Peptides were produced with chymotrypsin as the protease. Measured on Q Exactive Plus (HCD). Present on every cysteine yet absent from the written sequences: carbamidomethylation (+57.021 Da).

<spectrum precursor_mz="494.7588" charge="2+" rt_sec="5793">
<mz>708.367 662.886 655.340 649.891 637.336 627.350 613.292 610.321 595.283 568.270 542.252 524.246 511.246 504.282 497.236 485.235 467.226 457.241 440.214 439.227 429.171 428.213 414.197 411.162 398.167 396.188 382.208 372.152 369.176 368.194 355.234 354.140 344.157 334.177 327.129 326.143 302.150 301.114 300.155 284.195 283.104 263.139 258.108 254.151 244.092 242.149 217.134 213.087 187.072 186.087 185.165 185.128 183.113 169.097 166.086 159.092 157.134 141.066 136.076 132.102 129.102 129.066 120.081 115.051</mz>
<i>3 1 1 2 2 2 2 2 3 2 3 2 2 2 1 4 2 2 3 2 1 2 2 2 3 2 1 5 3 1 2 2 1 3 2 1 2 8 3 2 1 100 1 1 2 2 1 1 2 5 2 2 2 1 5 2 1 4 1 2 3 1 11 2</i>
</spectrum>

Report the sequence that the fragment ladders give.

A precursor at m/z 494.7588 with charge 2+ means a neutral mass of 987.503 Da.

y ladder, starting at 19.018 for water plus a proton, read from the C-terminus:
y1 166.086: +147.068 = F
y2 263.139: +97.053 = P
y3 334.177: +71.038 = A
y5 504.282: +170.105 = maybe A + V, or G + L/I; order not shown
Subtract the last y ion from the whole peptide (MH+): 484.23 = a gap, not read here

b series, read from the N-terminus, starting from a proton (1.007):
b ion 115.051: +114.044 = possibly N, or G + G
b ion 186.087: +71.036 = A
b ion 301.114: +115.027 = D
b ion 372.152: +71.038 = A
b ion 485.235: +113.083 = L/I
b ion 655.340: +170.105 = maybe A + V, or G + L/I; order not shown
From the end of the b ladder to the whole peptide (MH+, less water): 315.16 = a gap, not read here

What the steps support is (114.044 Da)ADAL(170.105 Da)APF; they leave the rest open. I and L are not distinguished.

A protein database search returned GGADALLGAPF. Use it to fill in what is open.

The gap of 114.044 is GG, calculated 114.043.
The gap of 170.105 is LG, calculated 170.106.
Whole peptide: calculated 987.503 Da, measured 987.503.

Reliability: near certain, 99%
Fragment ions: 166.09 is y1; 263.14 is y2; 334.18 is y3; 504.28 is y5; 115.05 is b2; 186.09 is b3; 301.11 is b4; 372.15 is b5; 485.24 is b6; 655.34 is b8; 283.10 is b4-H2O; 354.14 is b5-H2O; 467.23 is b6-H2O; 637.34 is b8-H2O; 708.37 is b9-H2O; 344.16 is a5; 457.24 is a6; 627.35 is a8; 129.07 is int(GA); 157.13 is int(AL-CO); 169.10 is int(AP); 185.13 is int(AL); 187.07 is int(AD); 242.15 is int(LGA); 244.09 is int(GAD); 258.11 is int(ADA); 284.20 is int(LLG); 300.16 is int(DAL); 355.23 is int(ALLG); 120.08 is imm F